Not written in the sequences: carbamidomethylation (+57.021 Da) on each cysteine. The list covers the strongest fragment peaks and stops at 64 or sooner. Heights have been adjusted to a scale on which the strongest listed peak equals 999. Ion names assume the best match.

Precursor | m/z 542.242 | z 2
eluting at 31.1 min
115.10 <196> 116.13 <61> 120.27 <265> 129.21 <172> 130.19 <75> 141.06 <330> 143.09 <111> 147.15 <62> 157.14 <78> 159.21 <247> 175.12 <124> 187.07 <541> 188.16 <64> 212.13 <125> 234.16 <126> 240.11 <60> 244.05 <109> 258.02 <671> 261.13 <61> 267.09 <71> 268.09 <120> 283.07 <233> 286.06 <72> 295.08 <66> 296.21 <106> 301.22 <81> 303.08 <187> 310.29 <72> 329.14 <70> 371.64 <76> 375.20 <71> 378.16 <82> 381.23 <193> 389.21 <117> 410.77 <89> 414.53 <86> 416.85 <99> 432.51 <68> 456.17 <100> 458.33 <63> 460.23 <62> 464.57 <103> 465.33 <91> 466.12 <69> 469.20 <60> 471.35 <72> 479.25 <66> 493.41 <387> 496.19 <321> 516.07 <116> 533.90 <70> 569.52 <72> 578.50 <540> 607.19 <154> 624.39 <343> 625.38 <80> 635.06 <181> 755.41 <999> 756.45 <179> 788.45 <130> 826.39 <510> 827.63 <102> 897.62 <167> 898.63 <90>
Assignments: 120.27: imm F, 129.21: y1-H2O, 147.15: y1, 159.21: a2, 187.07: b2, 234.16: y2, 240.11: b3-H2O, 258.02: b3, 301.22: a4, 329.14: b4, 378.16: y6++, 381.23: y3, 460.23: b5, 479.25: y4-NH3, 496.19: y4, 624.39: y5, 625.38: y5 M+1, 755.41: y6, 756.45: y6 M+1, 826.39: y7, 897.62: y8, 898.63: y8 M+1
Peptide candidates: {"ADAAMQDFSK": "very high, 99%"}
Mods: none
Formula: C45H70N12O17S
Calculated monoisotopic mass: 1082.4703 Da
Explained intensity: 51%
Precursor neutral mass: 1082.469 Da

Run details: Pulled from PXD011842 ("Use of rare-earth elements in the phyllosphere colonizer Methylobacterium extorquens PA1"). Organism of origin: Methylorubrum extorquens PA1. The sample: strain: PA1; material: bacterial cells. Protein cleavage by trypsin. The measurements used Orbitrap Fusion as the mass spectrometer and HCD for fragmentation. Low-resolution MS/MS; allow 0.5 m/z on fragment masses.